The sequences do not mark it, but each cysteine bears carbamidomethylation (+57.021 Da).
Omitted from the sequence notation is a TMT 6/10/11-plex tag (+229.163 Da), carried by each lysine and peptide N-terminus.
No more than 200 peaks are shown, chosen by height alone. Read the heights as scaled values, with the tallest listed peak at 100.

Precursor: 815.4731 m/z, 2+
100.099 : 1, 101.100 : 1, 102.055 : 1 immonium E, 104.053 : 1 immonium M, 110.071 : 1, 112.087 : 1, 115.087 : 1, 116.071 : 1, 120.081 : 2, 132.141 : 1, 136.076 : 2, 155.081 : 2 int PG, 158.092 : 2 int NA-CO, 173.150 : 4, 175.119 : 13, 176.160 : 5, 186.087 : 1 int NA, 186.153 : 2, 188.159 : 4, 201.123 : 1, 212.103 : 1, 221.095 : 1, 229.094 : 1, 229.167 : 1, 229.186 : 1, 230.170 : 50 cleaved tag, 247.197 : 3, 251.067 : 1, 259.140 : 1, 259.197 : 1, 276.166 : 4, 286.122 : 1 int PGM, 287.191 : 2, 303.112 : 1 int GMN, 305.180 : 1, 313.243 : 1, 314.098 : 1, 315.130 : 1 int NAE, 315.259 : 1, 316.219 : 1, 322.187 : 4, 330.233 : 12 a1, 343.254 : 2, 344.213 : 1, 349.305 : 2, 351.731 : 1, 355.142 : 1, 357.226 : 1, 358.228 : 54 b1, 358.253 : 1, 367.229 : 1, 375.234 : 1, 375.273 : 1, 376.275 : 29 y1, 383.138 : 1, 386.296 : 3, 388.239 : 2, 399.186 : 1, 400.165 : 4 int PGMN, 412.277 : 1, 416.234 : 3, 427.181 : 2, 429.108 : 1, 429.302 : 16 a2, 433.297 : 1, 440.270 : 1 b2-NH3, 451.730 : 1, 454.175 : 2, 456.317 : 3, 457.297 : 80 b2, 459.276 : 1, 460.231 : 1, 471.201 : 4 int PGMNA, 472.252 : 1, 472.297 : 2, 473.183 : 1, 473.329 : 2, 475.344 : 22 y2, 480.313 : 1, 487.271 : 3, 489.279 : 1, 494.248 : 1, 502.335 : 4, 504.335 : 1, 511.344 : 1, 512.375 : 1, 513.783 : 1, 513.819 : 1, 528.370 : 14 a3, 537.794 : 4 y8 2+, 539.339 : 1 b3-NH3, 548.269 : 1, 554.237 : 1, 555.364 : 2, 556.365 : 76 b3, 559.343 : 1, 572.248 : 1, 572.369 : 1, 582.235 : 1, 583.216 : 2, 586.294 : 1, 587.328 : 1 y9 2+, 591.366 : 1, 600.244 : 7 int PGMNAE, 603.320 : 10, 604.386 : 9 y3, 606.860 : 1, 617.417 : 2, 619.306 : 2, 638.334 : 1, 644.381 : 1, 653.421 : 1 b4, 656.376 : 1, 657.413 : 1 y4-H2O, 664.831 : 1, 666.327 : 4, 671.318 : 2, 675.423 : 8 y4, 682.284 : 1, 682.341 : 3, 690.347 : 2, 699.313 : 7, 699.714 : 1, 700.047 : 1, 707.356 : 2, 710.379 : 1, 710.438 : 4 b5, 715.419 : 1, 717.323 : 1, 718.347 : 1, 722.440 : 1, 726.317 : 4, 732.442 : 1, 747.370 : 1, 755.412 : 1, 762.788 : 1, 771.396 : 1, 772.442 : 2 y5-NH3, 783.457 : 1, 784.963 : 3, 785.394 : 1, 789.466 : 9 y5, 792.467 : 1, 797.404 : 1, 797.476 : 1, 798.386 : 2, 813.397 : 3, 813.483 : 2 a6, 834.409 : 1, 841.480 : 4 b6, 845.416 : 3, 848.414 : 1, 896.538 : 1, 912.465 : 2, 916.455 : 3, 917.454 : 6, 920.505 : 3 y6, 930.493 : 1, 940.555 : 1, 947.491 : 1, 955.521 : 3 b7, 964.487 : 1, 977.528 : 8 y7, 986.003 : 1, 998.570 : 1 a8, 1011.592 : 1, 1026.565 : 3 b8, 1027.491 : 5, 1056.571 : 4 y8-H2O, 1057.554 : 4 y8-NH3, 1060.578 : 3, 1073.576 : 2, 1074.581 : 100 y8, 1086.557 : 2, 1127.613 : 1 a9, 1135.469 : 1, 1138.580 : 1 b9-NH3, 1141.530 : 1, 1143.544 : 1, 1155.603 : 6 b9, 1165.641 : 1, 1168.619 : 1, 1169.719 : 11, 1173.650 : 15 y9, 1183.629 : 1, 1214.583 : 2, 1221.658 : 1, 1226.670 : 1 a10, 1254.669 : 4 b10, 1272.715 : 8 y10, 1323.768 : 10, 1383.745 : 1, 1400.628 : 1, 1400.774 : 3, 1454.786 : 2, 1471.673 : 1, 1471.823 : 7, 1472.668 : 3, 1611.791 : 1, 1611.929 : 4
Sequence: QVVPGMNAEVK (very strong)
Elemental formula: C66[13C]8H126N16[15N]2O20S
Theoretical neutral mass: 1628.9326 Da
Error: -0.6 ppm
Bonds covered: 10 of 10
Residues the ladder does not order: none

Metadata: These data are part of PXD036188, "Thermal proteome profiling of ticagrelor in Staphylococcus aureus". Sample organism: Staphylococcus aureus. Sample conditions: tmt mix: ticagrelor doses and temperatures (2D thermal proteome profiling). Enzyme used for proteolysis: trypsin. The measurements were made on Q Exactive.